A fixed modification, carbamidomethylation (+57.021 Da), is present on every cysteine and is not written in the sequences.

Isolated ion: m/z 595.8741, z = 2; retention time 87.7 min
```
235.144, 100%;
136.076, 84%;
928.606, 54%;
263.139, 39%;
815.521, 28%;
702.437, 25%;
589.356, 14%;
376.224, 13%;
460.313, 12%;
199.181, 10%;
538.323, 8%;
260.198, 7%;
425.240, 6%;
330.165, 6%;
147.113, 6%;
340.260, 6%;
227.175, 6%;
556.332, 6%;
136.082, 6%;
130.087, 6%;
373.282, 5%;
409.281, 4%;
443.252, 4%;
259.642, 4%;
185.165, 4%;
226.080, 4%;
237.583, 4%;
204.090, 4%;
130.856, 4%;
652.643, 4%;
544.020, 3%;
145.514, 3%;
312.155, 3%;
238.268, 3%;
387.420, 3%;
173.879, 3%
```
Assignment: YVLLLESLLK
Estimated probability: 0.99
Chemical formula: C58H99N11O15 | Theoretical neutral mass: 1189.7322 Da | Error: +1.2 ppm | Cleavages seen: 8 of 9 | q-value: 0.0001 | Residues the ladder does not order: Y1-V2
Marked peaks: 130.087 y1-NH3, 136.076 imm(Y), 147.113 y1, 199.181 int(LL-CO), 227.175 int(LL), 235.144 a2, 260.198 y2, 263.139 b2, 312.155 int(LES-H2O), 330.165 int(LES), 340.260 int(LLL), 373.282 y3, 376.224 b3, 443.252 int(LLES), 460.313 y4, 589.356 y5, 702.437 y6, 815.521 y7, 928.606 y8

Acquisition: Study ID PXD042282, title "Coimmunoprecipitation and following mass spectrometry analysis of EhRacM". The sample was sourced from Entamoeba histolytica HM-1:IMSS. The sample: strain: HM-1:IMSS; material: trophozoites; genotype: empty vector (pEhEx-HA mock); treatment: DSP crosslinking; medium: BIS medium; extract: anti-HA co-immunoprecipitation eluate. The digestion used trypsin. Acquisition instrument: Orbitrap Fusion Lumos.